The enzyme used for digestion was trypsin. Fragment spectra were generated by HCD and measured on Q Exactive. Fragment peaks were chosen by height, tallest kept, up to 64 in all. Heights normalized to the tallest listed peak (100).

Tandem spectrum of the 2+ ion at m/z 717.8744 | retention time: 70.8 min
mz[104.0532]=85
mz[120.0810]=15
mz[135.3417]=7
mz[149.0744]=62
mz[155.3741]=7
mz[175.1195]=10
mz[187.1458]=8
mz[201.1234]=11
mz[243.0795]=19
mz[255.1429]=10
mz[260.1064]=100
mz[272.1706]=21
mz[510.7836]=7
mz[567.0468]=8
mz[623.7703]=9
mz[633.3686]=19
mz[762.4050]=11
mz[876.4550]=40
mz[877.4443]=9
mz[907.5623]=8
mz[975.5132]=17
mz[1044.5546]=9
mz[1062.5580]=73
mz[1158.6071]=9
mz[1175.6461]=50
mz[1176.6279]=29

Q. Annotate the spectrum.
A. 104.0532 -> imm. M, 120.0810 -> imm. F, 175.1195 -> y1, 201.1234 -> IS internal, 243.0795 -> b2-NH3, 255.1429 -> y2-NH3, 260.1064 -> b2, 272.1706 -> y2, 633.3686 -> y5, 762.4050 -> y6, 876.4550 -> y7, 975.5132 -> y8, 1044.5546 -> y9-H2O, 1062.5580 -> y9, 1158.6071 -> y10-NH3, 1175.6461 -> y10

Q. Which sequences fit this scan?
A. {"MQISVNEFLTPR": "confident"}

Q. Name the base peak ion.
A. The m/z 260.1064 peak is b2, meaning the first 2 residues (MQ), charge 1+.